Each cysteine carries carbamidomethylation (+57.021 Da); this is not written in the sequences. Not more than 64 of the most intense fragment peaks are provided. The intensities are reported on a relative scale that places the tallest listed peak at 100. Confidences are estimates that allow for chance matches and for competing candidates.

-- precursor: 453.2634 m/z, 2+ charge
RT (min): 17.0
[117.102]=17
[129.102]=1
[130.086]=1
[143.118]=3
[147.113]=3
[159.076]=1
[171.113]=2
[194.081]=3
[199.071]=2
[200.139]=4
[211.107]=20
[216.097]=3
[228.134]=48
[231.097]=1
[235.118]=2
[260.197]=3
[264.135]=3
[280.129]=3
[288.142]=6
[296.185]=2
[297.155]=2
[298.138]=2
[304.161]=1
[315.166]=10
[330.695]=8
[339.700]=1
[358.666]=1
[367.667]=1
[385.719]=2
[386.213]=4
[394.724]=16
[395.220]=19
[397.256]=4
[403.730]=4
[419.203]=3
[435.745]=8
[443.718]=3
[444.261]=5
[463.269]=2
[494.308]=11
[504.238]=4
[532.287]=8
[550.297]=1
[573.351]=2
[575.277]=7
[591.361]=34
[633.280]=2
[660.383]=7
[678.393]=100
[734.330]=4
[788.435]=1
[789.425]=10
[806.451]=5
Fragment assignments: y1+ +K (147.11), y2+ +L (260.20), y3+ +H (397.26), y4+ +P (494.31), y5+ +P (591.36), y5++ (296.19), y6+ +S (678.39), y6++ (339.70), y7+ +Q (806.45), y7++ (403.73), b2+ +VQ (228.13), b3+ +S (315.17), y1-H2O+ (129.10), y1-NH3+ (130.09), y6-H2O+ (660.38), y6-H2O++ (330.70), y7-H2O+ (788.44), y7-NH3+ (789.43), y7-H2O++ (394.72), y7-NH3++ (395.22), b2-NH3+ (211.11), b3-H2O+ (297.16), b3-NH3+ (298.14), a2+ (200.14), parent-H2O++ (444.26), internal QS (216.10), internal PH (235.12), internal SPPH (419.20)
Match: VQSPPHLK
Conf.: almost certain, 99%
Formula: C41H68N12O11; Mass error: -0.9 ppm; Share of listed intensity explained: 78%; Backbone bonds with an ion: 7 of 7; Stretches of unproven order: none

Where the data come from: Conditions of this sample: run type: standard. Peptides were fragmented with HCD. These are synthetic peptides, not a digest.